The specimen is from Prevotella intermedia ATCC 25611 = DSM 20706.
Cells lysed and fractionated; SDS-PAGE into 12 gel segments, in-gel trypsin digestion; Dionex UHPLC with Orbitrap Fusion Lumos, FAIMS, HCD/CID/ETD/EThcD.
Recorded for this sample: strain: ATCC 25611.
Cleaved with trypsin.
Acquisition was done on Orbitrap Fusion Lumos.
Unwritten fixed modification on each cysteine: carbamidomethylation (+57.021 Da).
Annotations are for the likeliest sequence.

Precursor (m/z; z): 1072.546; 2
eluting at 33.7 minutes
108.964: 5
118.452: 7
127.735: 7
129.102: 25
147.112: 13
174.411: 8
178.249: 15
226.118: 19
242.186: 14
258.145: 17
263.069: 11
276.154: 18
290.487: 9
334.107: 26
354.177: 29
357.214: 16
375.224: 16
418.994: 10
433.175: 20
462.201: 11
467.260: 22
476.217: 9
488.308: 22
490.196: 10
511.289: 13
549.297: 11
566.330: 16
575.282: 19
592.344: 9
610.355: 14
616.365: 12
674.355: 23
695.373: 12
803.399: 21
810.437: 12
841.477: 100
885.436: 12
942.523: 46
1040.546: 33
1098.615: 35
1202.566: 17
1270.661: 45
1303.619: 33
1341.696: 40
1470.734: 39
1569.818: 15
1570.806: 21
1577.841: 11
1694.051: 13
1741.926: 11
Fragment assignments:
  147.112 y(1)+ +K
  276.154 y(2)+ +E
  375.224 y(3)+ +V
  488.308 y(4)+ +L
  616.365 y(5)+ +Q
  841.477 y(7)+ +PQ
  942.523 y(8)+ +T
  1098.615 y(10)+ +GV
  1270.661 y(12)+ +GN(deam)
  1341.696 y(13)+ +A
  1470.734 y(14)+ +E
  1569.818 y(15)+ +V
  242.186 b(2)+ +LK
  357.214 b(3)+ +D
  575.282 b(5)+ +M(ox)A
  674.355 b(6)+ +V
  803.399 b(7)+ +E
  1202.566 b(12)+
  1303.619 b(13)+ +T
  885.436 b(17)++
  129.102 y(1)-H2O+
  258.145 y(2)-H2O+
  511.289 b(5)-CH4SO+
  610.355 b(6)-CH4SO+
  810.437 b(8)-CH4SO+
  1040.546 prec-CH4SO++
  226.118 internal-PQ
  263.069 internal-DM(ox)
  334.107 internal-DM(ox)A
  354.177 internal-PQQ
  433.175 internal-DM(ox)AV
  462.201 internal-KDM(ox)A
  467.260 internal-PQQL
  566.330 internal-PQQLV
  695.373 internal-PQQLVE
ID: LKDM(ox)AVEAGN(deam)GVTPQQLVEK (confidence 98%)
PTMs: oxidation on M4 and deamidation on N10 | Calculated mass: 2143.0831 Da | Explained intensity: 84% | Bond coverage: 14 of 19 | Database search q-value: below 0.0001 | Precursor neutral mass: 2143.077 Da | Order taken from the database: L1-K2, M4-A5, G9-N10, G11-V12, P14-Q15